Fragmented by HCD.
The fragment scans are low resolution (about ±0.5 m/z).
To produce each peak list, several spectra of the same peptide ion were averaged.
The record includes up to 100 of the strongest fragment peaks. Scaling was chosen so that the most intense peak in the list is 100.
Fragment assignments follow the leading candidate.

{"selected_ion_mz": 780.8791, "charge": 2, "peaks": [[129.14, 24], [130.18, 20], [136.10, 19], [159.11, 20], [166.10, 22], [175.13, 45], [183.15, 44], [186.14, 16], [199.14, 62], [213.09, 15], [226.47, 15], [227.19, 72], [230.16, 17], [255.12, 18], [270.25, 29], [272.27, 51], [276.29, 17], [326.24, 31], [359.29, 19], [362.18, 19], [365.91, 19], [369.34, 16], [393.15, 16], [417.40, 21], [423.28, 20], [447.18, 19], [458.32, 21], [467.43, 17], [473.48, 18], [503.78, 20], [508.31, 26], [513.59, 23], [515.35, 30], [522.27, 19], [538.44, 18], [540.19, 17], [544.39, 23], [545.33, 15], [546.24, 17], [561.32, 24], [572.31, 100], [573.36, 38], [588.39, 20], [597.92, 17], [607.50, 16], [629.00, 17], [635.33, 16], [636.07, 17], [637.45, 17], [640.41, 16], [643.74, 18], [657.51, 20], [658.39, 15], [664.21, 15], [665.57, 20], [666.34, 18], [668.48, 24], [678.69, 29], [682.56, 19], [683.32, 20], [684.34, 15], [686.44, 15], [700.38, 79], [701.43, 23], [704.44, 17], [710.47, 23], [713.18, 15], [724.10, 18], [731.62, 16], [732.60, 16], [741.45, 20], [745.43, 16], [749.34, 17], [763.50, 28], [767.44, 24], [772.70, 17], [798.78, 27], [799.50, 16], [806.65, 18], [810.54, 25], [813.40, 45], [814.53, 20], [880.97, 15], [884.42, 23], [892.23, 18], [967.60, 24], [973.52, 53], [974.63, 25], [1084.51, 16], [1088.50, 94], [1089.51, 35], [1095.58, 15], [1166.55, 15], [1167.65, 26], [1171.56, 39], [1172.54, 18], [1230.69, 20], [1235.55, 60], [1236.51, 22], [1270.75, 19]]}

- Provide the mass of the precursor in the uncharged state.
  Evaluating 2 × (m/z − 1.00728) gives 1559.744 Da.

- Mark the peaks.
  175.13: y1
199.14: a2
227.19: b2
326.24: b3
458.32: y4
515.35: y5
572.31: y6
573.36: y6 iso1
588.39: b5
683.32: y7-NH3
700.38: y7
701.43: y7 iso1
813.40: y8
814.53: y8 iso1
973.52: y9
974.63: y9 iso1
1088.50: y10
1089.51: y10 iso1
1235.55: y11
1236.51: y11 iso1

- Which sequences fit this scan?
  LLVM[Oxidation]DC[Carbamidomethyl]IQGGPADR
Match confidence: 0.99
Close rivals: n/a

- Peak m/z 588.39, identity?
  m/z 588.39: b5, the first 5 residues (LLVMD), charge 1+.